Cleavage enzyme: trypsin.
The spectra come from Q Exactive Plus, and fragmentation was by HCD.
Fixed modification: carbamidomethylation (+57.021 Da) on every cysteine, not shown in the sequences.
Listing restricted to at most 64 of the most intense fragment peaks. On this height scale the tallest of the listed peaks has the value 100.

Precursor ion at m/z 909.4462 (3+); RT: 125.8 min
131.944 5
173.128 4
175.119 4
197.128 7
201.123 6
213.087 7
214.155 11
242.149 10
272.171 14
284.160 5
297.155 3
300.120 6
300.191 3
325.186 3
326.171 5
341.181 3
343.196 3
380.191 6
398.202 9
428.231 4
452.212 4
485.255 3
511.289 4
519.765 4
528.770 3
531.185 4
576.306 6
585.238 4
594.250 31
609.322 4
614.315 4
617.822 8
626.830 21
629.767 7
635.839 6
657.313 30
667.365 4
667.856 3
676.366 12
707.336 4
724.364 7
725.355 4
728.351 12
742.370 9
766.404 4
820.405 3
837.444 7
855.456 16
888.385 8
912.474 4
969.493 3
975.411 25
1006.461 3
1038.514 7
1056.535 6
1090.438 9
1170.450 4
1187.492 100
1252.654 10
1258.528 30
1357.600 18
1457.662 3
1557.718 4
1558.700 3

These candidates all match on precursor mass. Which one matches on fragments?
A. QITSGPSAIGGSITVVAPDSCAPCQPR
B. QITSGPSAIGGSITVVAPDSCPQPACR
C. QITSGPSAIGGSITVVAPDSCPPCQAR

The answer is A. Matched b and y fragment ions: 20 for A, 18 for B and 18 for C.

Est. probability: 99%
Interpreted peaks:
175.119 → y1
272.171 → y2
657.313 → y5
728.351 → y6
888.385 → y7
975.411 → y8
1090.438 → y9
1187.492 → y10
594.250 → y10++
1258.528 → y11
629.767 → y11++
1357.600 → y12
1557.718 → y14
242.149 → b2
343.196 → b3
742.370 → b8
855.456 → b9
912.474 → b10
969.493 → b11
1056.535 → b12
585.238 → y10-H2O++
325.186 → b3-H2O
326.171 → b3-NH3
724.364 → b8-H2O
837.444 → b9-H2O
1038.514 → b12-H2O
1252.654 → b14-H2O
214.155 → a2
173.128 → internal SI-CO
201.123 → internal SI
213.087 → internal PD
300.120 → internal PDS
300.191 → internal TVV
531.185 → internal PDSCA